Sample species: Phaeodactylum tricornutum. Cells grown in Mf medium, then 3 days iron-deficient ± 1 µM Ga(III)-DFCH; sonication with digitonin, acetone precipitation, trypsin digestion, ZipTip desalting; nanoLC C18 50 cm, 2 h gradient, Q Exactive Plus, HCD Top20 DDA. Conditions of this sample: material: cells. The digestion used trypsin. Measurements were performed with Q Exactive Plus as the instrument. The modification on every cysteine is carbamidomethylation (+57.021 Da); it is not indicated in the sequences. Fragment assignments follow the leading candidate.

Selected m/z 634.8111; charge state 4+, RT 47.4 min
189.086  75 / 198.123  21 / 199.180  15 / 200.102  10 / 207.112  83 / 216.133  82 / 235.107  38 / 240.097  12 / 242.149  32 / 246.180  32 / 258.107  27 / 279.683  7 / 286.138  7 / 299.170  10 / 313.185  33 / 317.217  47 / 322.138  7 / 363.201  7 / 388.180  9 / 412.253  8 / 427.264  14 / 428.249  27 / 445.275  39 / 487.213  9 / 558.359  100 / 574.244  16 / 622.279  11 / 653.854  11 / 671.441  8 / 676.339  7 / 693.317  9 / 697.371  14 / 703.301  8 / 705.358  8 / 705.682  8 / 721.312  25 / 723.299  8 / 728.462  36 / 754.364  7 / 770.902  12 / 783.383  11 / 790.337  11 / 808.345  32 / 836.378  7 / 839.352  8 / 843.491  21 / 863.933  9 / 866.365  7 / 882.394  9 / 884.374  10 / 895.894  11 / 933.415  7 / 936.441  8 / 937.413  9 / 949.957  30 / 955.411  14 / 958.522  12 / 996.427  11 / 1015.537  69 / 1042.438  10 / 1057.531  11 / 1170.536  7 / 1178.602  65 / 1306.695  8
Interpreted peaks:
mz,ion
189.086,b2+
198.123,int(SK-H2O)
200.102,int(QA)
207.112,int(SF-CO)
216.133,int(SK)
235.107,int(SF)
242.149,int(LQ)
246.180,y2+
258.107,b3-H2O+
279.683,y5++
286.138,int(DGI)
299.170,int(QAV)
313.185,int(LQA)
317.217,y3+
322.138,int(SFS)
363.201,int(FSK)
388.180,int(SKGD)
412.253,int(GILQ)
427.264,y4-H2O+
428.249,y4-NH3+
445.275,y4+
558.359,y5+
653.854,y12++
671.441,y6+
676.339,y19+++
697.371,y13++
728.462,y7+
754.364,y21+++
770.902,y14++
783.383,y22+++
843.491,y8+
863.933,y16++
949.957,y18++
958.522,y9+
996.427,b10+
1015.537,y10+
1178.602,y11+
1306.695,y12+
Matches:
1. STSFSKGDADFSKYGDDGILQAVK | 99%
Modifications: none
Chemical formula: C111H170N28O40
Calculated mass: 2535.2129 Da
Mass error: +0.9 ppm
Backbone bonds with an ion: 18 of 23
Protein match: Iron starvation induced protein (ISIP2A, B7FYL2)
Protein positions: 233-256
Protein's organism: Phaeodactylum tricornutum
Order not fixed by the main ion series: S1-T2, F4-S5, G7-D8, A9-D10, V23-K24